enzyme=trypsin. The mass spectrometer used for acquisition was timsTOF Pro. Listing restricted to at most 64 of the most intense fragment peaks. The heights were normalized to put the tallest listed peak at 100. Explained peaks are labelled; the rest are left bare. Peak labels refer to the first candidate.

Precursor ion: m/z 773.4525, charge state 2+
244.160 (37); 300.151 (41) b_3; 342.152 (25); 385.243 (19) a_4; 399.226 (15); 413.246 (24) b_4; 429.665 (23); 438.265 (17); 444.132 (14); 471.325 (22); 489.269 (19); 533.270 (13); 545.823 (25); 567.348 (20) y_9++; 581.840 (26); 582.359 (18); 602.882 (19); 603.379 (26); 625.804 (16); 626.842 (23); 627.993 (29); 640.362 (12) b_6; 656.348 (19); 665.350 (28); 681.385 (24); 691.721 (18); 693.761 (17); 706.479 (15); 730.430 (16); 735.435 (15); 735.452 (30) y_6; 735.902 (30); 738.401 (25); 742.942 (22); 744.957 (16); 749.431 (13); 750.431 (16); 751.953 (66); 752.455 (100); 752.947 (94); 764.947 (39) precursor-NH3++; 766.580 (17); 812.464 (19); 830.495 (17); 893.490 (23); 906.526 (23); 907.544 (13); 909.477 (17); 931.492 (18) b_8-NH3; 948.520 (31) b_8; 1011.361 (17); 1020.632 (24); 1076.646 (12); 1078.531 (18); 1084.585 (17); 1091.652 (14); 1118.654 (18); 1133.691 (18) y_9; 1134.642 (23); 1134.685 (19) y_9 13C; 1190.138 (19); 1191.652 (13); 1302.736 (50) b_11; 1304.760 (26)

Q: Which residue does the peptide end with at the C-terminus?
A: K = lysine.

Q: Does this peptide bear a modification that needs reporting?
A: Yes - carbamylation on K7.

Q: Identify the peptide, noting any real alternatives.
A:
1) ALDLNLK[+43.0058]HQILPK (probable, 90%)